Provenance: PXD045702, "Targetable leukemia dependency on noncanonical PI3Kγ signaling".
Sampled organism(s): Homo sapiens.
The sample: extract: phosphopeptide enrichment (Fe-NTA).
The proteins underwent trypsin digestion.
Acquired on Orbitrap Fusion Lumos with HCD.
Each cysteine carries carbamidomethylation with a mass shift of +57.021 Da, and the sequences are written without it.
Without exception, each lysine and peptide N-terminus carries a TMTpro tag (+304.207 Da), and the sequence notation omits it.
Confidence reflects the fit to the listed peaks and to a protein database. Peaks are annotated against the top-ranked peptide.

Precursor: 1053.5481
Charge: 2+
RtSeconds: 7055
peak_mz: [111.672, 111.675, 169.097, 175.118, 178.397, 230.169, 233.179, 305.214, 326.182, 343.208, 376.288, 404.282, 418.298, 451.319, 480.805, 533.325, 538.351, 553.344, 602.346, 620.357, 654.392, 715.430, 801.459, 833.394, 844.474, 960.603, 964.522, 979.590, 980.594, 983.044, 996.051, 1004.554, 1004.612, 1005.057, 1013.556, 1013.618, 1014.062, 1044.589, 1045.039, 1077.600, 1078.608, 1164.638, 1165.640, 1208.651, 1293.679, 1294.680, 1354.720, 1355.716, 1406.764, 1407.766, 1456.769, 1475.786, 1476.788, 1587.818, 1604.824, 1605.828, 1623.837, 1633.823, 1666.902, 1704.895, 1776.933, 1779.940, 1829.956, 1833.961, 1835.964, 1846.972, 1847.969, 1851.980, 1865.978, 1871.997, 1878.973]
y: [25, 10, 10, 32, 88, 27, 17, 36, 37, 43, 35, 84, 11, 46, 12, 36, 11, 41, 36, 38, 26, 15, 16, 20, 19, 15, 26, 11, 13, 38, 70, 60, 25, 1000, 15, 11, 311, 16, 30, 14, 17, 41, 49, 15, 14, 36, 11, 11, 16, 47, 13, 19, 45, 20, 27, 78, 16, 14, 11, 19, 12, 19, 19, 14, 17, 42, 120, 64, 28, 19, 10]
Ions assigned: 175.118 -> y1 +R | 343.208 -> y3 +PA | 553.344 -> y5 +PI | 654.392 -> y6 +T | 801.459 -> y7 +F | 964.522 -> y8 +Y | 1077.600 -> y9 +L | 1164.638 -> y10 +S | 1293.679 -> y11 +E | 1406.764 -> y12 +L | 404.282 -> b1 +V | 533.325 -> b2 +E | 326.182 -> y3-NH3 | 1475.786 -> y13-H3PO4 | 1604.824 -> y14-H3PO4 | 602.346 -> b3-H3PO4 | 715.430 -> b4-H3PO4 | 844.474 -> b5-H3PO4 | 1044.589 -> b7-H3PO4 | 1354.720 -> b9-H3PO4 | 376.288 -> a1 | 1004.554 -> prec-H3PO4++ | 1045.039 -> prec-NH3++ | 305.214 -> cleaved tag | 1078.608 -> y9 13C | 1165.640 -> y10 13C | 1355.716 -> b9-H3PO4 13C
Best match: VES[+79.9663]LESLYFTPIPAR
Estimated confidence: almost certain, 99%
Mods: phosphorylation on S3
Precursor mass error: +2.2 ppm
Backbone bonds with an ion: 12 of 14
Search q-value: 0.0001
Source protein: Nuclear mitotic apparatus protein 1 (NUMA1, Q14980)
Position in protein: 1767-1781
Taxon: Homo sapiens